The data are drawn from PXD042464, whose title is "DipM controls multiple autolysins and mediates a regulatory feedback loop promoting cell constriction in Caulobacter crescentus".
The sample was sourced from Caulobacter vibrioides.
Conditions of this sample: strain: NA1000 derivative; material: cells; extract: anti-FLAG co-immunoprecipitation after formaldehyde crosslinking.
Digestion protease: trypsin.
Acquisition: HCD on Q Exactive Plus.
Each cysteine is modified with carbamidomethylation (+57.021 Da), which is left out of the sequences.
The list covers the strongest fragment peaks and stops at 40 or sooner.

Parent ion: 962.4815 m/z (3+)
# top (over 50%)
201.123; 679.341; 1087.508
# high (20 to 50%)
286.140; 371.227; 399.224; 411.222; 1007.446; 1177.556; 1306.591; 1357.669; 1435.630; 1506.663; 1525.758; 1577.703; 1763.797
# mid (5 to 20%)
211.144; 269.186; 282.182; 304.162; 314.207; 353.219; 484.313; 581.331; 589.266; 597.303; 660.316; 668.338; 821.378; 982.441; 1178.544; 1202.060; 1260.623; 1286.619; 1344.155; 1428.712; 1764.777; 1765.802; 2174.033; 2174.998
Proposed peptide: SILGLDLPIAEWAAEEGIADEEMKER, probability 0.99
Modifications: none
Chemical formula: C126H201N31O44S
Theoretical neutral mass: 2884.4164 Da
Precursor mass error: +2.2 ppm
Share of listed intensity explained: 67%
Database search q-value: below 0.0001
Source protein: Protein translocase subunit SecA (secA, B8H392)
Position in protein: 724-749
Fragment matches: 304.162 -> y2 +ER, 821.378 -> y6, 1007.446 -> y8 +AD, 1177.556 -> y10 +GI, 1306.591 -> y11 +E, 1435.630 -> y12 +E, 1506.663 -> y13 +A, 1577.703 -> y14 +A, 1763.797 -> y15 +W, 982.441 -> y17^2 +AE, 2174.033 -> y19 +PI, 1087.508 -> y19^2, 1286.619 -> y23^2, 201.123 -> b2 +SI, 314.207 -> b3 +L, 371.227 -> b4 +G, 484.313 -> b5 +L, 353.219 -> b4-H2O, 581.331 -> b6-H2O, 211.144 -> int LP, 282.182 -> int PIA, 286.140 -> int GLD, 399.224 -> int LGLD, 411.222 -> int PIAE, 597.303 -> int PIAEW, 668.338 -> int PIAEWA
Likely co-fragmented peptide: GMDTLALPMVANFPAPPTEEASTAIWR, 3+, precursor 962.81. Ions: 589.266 -> b6, 1260.623 -> y11, 1357.669 -> y12, 1428.712 -> y13, 1525.758 -> y14